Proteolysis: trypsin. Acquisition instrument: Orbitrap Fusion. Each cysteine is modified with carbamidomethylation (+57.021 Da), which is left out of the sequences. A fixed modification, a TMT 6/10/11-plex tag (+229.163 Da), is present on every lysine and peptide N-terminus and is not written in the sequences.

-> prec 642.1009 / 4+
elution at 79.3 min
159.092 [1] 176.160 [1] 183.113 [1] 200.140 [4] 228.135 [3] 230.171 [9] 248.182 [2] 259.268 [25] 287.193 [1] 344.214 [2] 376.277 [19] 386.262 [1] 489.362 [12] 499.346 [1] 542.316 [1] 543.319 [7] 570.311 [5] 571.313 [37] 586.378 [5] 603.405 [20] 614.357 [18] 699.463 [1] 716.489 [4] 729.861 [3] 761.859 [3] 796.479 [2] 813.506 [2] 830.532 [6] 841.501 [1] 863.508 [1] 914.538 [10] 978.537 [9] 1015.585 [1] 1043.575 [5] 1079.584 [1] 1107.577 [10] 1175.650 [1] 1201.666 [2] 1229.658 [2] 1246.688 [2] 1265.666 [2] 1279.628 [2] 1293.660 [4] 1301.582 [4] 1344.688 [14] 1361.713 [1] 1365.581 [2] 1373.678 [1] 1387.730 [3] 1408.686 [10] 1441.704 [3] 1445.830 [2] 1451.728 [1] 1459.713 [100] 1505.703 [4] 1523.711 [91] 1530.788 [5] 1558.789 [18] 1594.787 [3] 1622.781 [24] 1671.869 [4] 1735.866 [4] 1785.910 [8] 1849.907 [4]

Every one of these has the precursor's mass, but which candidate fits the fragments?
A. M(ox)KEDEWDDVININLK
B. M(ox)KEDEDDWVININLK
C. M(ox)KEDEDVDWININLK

A, namely M(ox)KEDEWDDVININLK.

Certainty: 0.99
Labelled peaks: imm(W) = 159.092, IN-CO internal = 200.140, IN internal = 228.135, whole tag = 230.171, y1 = 376.277, y2 = 489.362, y3-NH3 = 586.378, y3 = 603.405, y4-NH3 = 699.463, y4 = 716.489, y5-NH3 = 813.506, y5 = 830.532, b3 = 863.508, b4-CH4SO = 914.538, b4 = 978.537, b5-CH4SO = 1043.575, a5 = 1079.584, b5 = 1107.577, b6-CH4SO = 1229.658, a6 = 1265.666, b6 = 1293.660, b7-CH4SO = 1344.688, b7 = 1408.686, b8-CH4SO = 1459.713, b8-H2O = 1505.703, b8 = 1523.711, b9-CH4SO = 1558.789, a9 = 1594.787, b9 = 1622.781, b10-CH4SO = 1671.869, b10 = 1735.866, b11-CH4SO = 1785.910, b11 = 1849.907